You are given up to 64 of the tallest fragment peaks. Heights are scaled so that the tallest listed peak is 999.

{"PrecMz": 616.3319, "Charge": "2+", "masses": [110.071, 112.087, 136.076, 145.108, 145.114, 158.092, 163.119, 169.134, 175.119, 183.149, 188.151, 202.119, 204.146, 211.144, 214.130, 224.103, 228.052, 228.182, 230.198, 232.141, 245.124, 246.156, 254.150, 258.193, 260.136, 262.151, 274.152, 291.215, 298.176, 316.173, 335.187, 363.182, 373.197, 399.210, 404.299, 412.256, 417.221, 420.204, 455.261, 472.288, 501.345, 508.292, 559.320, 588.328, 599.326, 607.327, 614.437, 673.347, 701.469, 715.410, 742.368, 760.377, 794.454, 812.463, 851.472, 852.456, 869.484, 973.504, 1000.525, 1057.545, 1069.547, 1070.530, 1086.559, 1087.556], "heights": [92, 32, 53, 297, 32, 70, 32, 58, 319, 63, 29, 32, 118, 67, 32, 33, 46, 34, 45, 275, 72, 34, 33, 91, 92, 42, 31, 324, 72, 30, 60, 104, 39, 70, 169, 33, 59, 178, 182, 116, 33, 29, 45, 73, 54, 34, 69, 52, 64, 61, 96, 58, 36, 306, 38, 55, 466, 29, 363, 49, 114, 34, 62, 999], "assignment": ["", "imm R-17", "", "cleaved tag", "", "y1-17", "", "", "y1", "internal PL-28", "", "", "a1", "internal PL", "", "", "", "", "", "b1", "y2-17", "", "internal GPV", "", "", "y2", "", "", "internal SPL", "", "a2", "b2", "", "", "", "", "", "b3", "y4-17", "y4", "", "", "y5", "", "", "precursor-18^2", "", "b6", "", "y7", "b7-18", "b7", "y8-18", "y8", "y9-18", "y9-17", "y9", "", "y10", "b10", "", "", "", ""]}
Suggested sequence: [+144.1021]-SMGPVGSPLSR 99%
Modified residues: an iTRAQ 4-plex tag on the N-terminus | Precursor mass error: -1.6 ppm | Bonds covered: 8 of 10 | Protein: Phosphoenolpyruvate carboxykinase [GTP], mitochondrial (Pck2, Q8BH04) | Measured neutral mass: 1230.649 Da | Order not fixed by the main ion series: V5-G6, P8-L9

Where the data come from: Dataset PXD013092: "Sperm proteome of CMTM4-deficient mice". The biological source of the sample is Mus musculus. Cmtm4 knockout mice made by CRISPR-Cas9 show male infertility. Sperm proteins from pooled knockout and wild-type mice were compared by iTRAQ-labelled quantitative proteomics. Digestion of the proteins employed trypsin. Analysis was carried out on Q Exactive.